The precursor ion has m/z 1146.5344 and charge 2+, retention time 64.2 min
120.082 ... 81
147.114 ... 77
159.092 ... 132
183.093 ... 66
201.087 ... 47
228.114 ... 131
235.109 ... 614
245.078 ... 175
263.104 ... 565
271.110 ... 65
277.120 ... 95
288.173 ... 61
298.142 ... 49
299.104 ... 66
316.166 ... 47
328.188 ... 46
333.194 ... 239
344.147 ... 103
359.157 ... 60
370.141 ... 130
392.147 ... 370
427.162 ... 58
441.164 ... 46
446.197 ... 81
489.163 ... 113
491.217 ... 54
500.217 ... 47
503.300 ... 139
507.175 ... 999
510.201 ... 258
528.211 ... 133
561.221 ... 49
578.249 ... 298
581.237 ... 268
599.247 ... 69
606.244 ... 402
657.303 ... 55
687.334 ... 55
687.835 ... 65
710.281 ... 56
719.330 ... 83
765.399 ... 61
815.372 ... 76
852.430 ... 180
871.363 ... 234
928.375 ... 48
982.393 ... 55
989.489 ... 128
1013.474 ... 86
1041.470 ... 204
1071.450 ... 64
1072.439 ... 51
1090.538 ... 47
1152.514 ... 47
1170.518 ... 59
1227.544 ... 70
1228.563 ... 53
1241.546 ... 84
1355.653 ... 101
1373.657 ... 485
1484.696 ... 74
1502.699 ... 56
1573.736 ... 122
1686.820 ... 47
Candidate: DFEDVIAEPEGTHSFDGIWK
Confidence in the match: 0.99
Modified residues: none
Chemical formula: C104H146N24O35
Mass error: +7.0 ppm
Intensity explained: 68%
Protein's organism: Homo sapiens
Measured neutral mass: 2291.054 Da
Residues the ladder does not order: D1-F2, P9-G11, F15-D16, G17-I18
Identified fragments:
147.114,y1
333.194,y2
503.300,y4
765.399,y6
852.430,y7
989.489,y8
1090.538,y9
1373.657,y12
687.334,y12^2
1502.699,y13
1573.736,y14
1686.820,y15
263.104,b2
392.147,b3
507.175,b4
606.244,b5
719.330,b6
316.166,y2-NH3
1355.653,y12-H2O
1484.696,y13-H2O
489.163,b4-H2O
235.109,a2
578.249,a5
201.087,int AE
245.078,int ED
277.120,int FE
298.142,int AEP
328.188,int DVI
344.147,int EDV
491.217,int FEDV
120.082,imm. F
159.092,imm. W
687.835,y12^2 isotope

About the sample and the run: Source species: Homo sapiens. Recorded for this sample: clinical group: histologically normal; time: adult; material: liver; extract: basic reversed-phase peptide fractionation; method: basic reversed-phase fractionation, LTQ Orbitrap Velos; fraction: 02. Fragmentation method: HCD.